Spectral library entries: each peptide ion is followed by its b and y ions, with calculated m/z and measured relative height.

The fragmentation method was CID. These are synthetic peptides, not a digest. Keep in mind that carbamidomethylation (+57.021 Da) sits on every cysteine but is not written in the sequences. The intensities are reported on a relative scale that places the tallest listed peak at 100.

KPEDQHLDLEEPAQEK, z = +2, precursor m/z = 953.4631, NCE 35
276.155: 1 = y2
355.198: 4 = b3
404.214: 4 = y3
470.225: 22 = b4
472.240: 1 = y8^2
475.251: 6 = y4
482.230: 1 = b8^2
572.304: 100 = y5
586.296: 1 = y10^2
598.283: 6 = b5
603.293: 1 = b10^2
654.825: 3 = y11^2
667.815: 4 = b11^2
701.346: 29 = y6
735.342: 13 = b6
751.860: 6 = b13^2
776.368: 7 = y13^2
815.889: 21 = b14^2
830.389: 23 = y7
840.889: 35 = y14^2
848.426: 27 = b7
889.416: 67 = y15^2
943.473: 62 = y8
963.453: 25 = b8
1058.500: 40 = y9
1076.537: 17 = b9
1171.584: 25 = y10
1205.580: 37 = b10
1308.643: 20 = y11
1334.622: 81 = b11
1431.675: 1 = b12
1436.702: 19 = y12
1502.712: 8 = b13
1551.729: 16 = y13
1630.771: 5 = b14
1680.771: 5 = y14
1759.813: 1 = b15
1777.824: 1 = y15

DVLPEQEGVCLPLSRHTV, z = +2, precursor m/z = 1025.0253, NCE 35
328.187: 1 = b3
356.193: 1 = y3
425.239: 11 = b4
512.294: 3 = y4
554.282: 2 = b5
591.327: 2 = y10^2
599.326: 5 = y5
682.341: 1 = b6
684.359: 2 = y12^2
712.410: 3 = y6
748.388: 4 = y13^2
809.463: 52 = y7
811.383: 8 = b7
812.909: 10 = y14^2
847.433: 2 = b15^2
861.436: 100 = y15^2
868.405: 5 = b8
915.962: 6 = b16^2
917.978: 17 = y16^2
922.547: 12 = y8
966.486: 22 = b17^2
967.473: 27 = b9
967.512: 27 = y17^2
1082.578: 14 = y9
1127.504: 3 = b10
1181.646: 3 = y10
1238.667: 15 = y11
1240.588: 8 = b11
1337.641: 1 = b12
1367.710: 8 = y12
1450.725: 2 = b13
1495.769: 3 = y13
1537.757: 1 = b14
1624.811: 3 = y14
1693.858: 2 = b15
1721.864: 8 = y15

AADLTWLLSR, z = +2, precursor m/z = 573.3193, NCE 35
175.119: 6 = y1
258.108: 22 = b3
262.151: 70 = y2
337.703: 1 = y5^2
371.193: 21 = b4
375.235: 57 = y3
388.227: 1 = y6^2
472.240: 42 = b5
488.319: 55 = y4
502.282: 7 = y8^2
537.801: 2 = y9^2
658.320: 21 = b6
674.398: 100 = y5
771.404: 37 = b7
775.446: 92 = y6
884.488: 72 = b8
888.530: 12 = y7
971.520: 14 = b9
1003.557: 25 = y8
1074.594: 1 = y9

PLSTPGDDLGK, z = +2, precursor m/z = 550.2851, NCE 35
204.134: 2 = y2
211.144: 20 = b2
274.140: 1 = y5^2
298.176: 7 = b3
317.218: 13 = y3
351.177: 2 = y7^2
399.224: 14 = b4
401.701: 1 = y8^2
432.245: 8 = y4
445.217: 1 = y9^2
496.277: 1 = b5
501.759: 1 = y10^2
604.294: 3 = y6
668.325: 6 = b7
701.346: 60 = y7
783.352: 10 = b8
802.394: 14 = y8
889.426: 100 = y9
896.436: 1 = b9
953.457: 1 = b10
1002.510: 7 = y10